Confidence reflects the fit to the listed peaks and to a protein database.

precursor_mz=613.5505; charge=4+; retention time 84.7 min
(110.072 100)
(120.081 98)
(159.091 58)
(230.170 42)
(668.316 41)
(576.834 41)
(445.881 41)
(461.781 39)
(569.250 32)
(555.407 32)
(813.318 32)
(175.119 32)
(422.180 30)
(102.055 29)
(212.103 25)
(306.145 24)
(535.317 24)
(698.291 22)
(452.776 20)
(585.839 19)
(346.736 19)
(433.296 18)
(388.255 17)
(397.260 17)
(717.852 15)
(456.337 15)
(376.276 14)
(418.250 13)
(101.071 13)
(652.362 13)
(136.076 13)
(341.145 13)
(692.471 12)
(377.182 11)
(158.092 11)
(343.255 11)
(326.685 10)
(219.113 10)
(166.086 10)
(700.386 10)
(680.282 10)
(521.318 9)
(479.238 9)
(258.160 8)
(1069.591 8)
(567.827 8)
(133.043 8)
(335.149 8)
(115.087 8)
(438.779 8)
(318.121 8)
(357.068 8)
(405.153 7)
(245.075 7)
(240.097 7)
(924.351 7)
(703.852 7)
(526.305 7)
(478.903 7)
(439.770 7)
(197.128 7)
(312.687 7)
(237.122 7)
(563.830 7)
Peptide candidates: {"(tmt)-LLVHTEFTPNEQDEFSC(cam)R": "99%"}
Elemental formula: C104[13C]4H164N27[15N]O35S
Theoretical neutral mass: 2450.1739 Da
From protein: Beta-2-microglobulin (B2M, A0A8C0TD81)
Species: Canis lupus
Precursor neutral mass: 2450.173 Da
Cleavage: one end was not made by the enzyme
Order not shown by the fragments: P9-Q12
Matched peaks:
101.07  immonium Q
102.06  immonium E
110.07  immonium H
120.08  immonium F
133.04  immonium C(cam)
158.09  y1-NH3
175.12  y1
212.10  internal PN
230.17  tag ion
245.08  internal DE
318.12  y2-NH3
335.15  y2
341.15  internal PNE
343.26  b1
346.74  b4 2+
388.26  b5-H2O 2+
397.26  b5 2+
405.15  y3-NH3
422.18  y3
452.78  b6-H2O 2+
456.34  b2
461.78  b6 2+
526.31  b7-H2O 2+
535.32  b7 2+
555.41  b3
569.25  y4
576.83  b8-H2O 2+
585.84  b8 2+
680.28  y5-H2O
692.47  b4
698.29  y5
813.32  y6
924.35  y7-NH3

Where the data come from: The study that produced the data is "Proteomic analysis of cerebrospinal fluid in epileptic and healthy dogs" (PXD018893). Organism(s): Canis lupus familiaris. Sample details: material: cerebrospinal fluid. The proteins were cleaved with trypsin. Data were collected on Q Exactive Plus.